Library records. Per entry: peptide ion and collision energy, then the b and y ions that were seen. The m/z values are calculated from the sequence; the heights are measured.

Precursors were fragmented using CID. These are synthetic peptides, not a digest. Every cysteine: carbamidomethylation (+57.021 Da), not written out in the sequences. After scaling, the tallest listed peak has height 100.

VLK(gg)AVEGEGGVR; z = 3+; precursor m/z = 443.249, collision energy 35
811.467=2 "b7"
754.446=10 "b6"
703.337=8 "y7"
625.403=13 "b5"
614.836=12 "y11^2"
577.314=1 "b11^2"
574.294=30 "y6"
558.294=100 "y10^2"
527.780=2 "b10^2"
526.335=4 "b4"
517.273=7 "y5"
499.269=5 "b9^2"
470.759=15 "b8^2"
455.298=5 "b3"
437.225=4 "y9^2"
406.237=6 "b7^2"
401.706=6 "y8^2"
388.230=46 "y4"
377.727=17 "b6^2"
352.172=7 "y7^2"
331.209=10 "y3"
313.205=6 "b5^2"
287.651=10 "y6^2"
274.187=3 "y2"
259.140=1 "y5^2"
213.160=18 "b2"
175.119=4 "y1"

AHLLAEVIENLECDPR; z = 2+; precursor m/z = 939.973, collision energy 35
1704.826=4 "b15"
1670.842=20 "y14"
1607.773=100 "b14"
1557.758=22 "y13"
1492.746=26 "b13"
1444.674=43 "y12"
1373.637=39 "y11"
1332.716=48 "b12"
1244.594=45 "y10"
1203.673=55 "b11"
1145.526=80 "y9"
1090.589=22 "b10"
1032.442=87 "y8"
976.546=57 "b9"
904.454=28 "y15^2"
903.399=79 "y7"
852.917=6 "b15^2"
847.504=83 "b8"
835.925=9 "y14^2"
804.390=27 "b14^2"
789.356=21 "y6"
779.383=5 "y13^2"
734.420=82 "b7"
722.840=6 "y12^2"
687.322=2 "y11^2"
676.272=47 "y5"
635.351=35 "b6"
622.801=3 "y10^2"
602.340=1 "b11^2"
547.229=23 "y4"
545.798=2 "b10^2"
516.724=2 "y8^2"
506.309=21 "b5"
488.777=2 "b9^2"
435.271=13 "b4"
424.255=2 "b8^2"
387.199=9 "y3"
322.187=19 "b3"
272.172=32 "y2"

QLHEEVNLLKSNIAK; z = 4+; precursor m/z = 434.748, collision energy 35
679.388=8 "y12^2"
660.404=20 "y6"
614.867=20 "y11^2"
550.345=20 "y10^2"
536.642=16 "y14^3"
532.309=28 "y5"
530.626=8 "b14^3"
500.811=64 "y9^2"
498.947=12 "y13^3"
453.261=4 "y12^3"
445.277=4 "y4"
443.790=44 "y8^2"
425.706=100 "b7^2"
387.248=44 "y7^2"
379.209=4 "b3"
367.233=4 "y10^3"
334.210=8 "y9^3"
331.234=20 "y3"
296.196=8 "y8^3"
218.150=4 "y2"
147.113=8 "y1"

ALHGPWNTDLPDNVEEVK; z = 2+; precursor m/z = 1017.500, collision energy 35
1788.819=5 "b16"
1712.813=20 "y15"
1659.776=2 "b15"
1655.791=12 "y14"
1558.738=2 "y13"
1530.734=5 "b14"
1431.665=3 "b13"
1372.659=9 "y12"
1317.622=16 "b12"
1258.616=10 "y11"
1202.595=2 "b11"
1157.568=11 "y10"
1105.542=46 "b10"
1042.542=39 "y9"
992.458=40 "b9"
981.981=2 "y17^2"
944.447=9 "b17^2"
929.457=56 "y8"
925.439=100 "y16^2"
894.913=4 "b16^2"
877.432=7 "b8"
856.910=11 "y15^2"
832.405=4 "y7"
830.392=6 "b15^2"
828.399=3 "y14^2"
779.873=2 "y13^2"
776.384=9 "b7"
765.870=2 "b14^2"
717.378=24 "y6"
716.336=2 "b13^2"
662.341=4 "b6"
629.812=1 "y11^2"
603.335=3 "y5"
504.266=6 "y4"
379.209=8 "b4"
375.224=3 "y3"
322.187=6 "b3"

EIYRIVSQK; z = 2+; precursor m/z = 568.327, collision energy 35
989.541=57 "b8"
893.520=22 "y7"
861.483=30 "b7"
774.451=100 "b6"
730.457=8 "y6"
675.382=15 "b5"
574.356=5 "y5"
562.298=10 "b4"
503.806=34 "y8^2"
495.274=2 "b8^2"
461.272=10 "y4"
447.264=19 "y7^2"
431.245=1 "b7^2"
387.729=2 "b6^2"
362.203=58 "y3"
275.171=4 "y2"
243.134=4 "b2"